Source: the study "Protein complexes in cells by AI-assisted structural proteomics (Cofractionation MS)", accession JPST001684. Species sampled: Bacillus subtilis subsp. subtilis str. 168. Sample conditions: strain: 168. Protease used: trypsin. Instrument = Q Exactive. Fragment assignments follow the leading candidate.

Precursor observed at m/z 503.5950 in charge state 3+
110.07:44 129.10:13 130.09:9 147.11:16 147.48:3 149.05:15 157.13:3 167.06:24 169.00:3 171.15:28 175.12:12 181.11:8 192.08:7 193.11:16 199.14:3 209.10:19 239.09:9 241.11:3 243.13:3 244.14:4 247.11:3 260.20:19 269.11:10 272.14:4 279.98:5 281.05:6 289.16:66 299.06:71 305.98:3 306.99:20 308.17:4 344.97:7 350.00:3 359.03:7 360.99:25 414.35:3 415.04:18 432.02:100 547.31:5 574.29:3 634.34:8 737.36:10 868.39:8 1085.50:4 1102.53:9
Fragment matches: 147.11 (y1 +K), 260.20 (y2 +L), 547.31 (y5 +GTE), 634.34 (y6 +S), 1102.53 (y10), 199.14 (b2 +VV), 129.10 (y1-H2O), 130.09 (y1-NH3), 171.15 (a2), 308.17 (VAH internal), 110.07 (Imm-H)
Top hit: VVAHPNEQSGTELK
Assignment confidence: 90%
Formula: C64H105N19O23
Monoisotopic mass: 1507.7631 Da
Share of listed intensity explained: 24%
Bonds covered: 6 of 13
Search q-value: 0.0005
Protein match: Methyl-accepting chemotaxis protein McpA (mcpA, P39214)
Residues: 212-225
Taxon: Bacillus subtilis
Order not shown by the fragments: A3-H4, P5-Q8, G10-E12